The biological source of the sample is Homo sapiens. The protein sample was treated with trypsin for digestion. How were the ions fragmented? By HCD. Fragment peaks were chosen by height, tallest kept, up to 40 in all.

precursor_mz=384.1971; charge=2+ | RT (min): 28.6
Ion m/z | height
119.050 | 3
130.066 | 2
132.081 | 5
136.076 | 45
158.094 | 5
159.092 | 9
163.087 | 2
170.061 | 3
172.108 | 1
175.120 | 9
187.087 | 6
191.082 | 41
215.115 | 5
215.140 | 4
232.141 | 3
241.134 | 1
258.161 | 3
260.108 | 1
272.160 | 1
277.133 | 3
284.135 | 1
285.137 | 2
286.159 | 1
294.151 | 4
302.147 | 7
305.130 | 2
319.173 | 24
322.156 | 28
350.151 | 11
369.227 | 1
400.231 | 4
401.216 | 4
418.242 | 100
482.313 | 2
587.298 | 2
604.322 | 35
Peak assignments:
m/z 175.12: y1
m/z 232.14: y2
m/z 319.17: y3
m/z 418.24: y4
m/z 604.32: y5
m/z 350.15: b2
m/z 158.09: y1-NH3
m/z 215.12: y2-NH3
m/z 302.15: y3-NH3
m/z 400.23: y4-H2O
m/z 401.22: y4-NH3
m/z 587.30: y5-NH3
m/z 294.15: y5-NH3++
m/z 322.16: a2
m/z 136.08: imm Y
m/z 159.09: imm W
Rank 1: YWVSGR (prob. 99%)
Mods: none | Elemental formula: C36H50N10O9 | Calculated mass: 766.3762 Da | Precursor mass error: +4.5 ppm | Backbone bonds with an ion: 5 of 5 | From protein: Valine--tRNA ligase (VARS1, P26640) | Position in protein: 753-758 | Organism: Homo sapiens | Precursor neutral mass: 766.380 Da